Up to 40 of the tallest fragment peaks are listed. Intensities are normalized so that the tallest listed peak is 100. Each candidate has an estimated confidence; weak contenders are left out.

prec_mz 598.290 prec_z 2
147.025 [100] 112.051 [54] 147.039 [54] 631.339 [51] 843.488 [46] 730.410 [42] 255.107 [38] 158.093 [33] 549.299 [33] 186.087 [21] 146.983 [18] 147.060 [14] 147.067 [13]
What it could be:
1. NAS[+79.9663]LVDLLDR (fairly high, 90%)
Elemental formula: C47H83N14O20P | Calculated mass: 1194.5646 Da | Explained intensity: 51% | Bond coverage: 4 of 9 | Protein match: ELK domain-containing protein (A0A913YA73) | Organism: Exaiptasia diaphana | Order not fixed by the main ion series: N1-A2, D6-R10
Labelled peaks: a2 (158.093); b2 (186.087); b3-H3PO4 (255.107); precursor-H3PO4++ (549.299); y5 (631.339); y6 (730.410); y7 (843.488)

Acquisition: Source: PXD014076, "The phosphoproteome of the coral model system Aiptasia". Species of origin: Exaiptasia diaphana. Sample conditions: material: whole anemones; extract: TiO2 phosphopeptide enrichment after high pH fractionation. Digestion protease: trypsin. Fragments with a clear isotope pattern were recalculated as singly charged ions.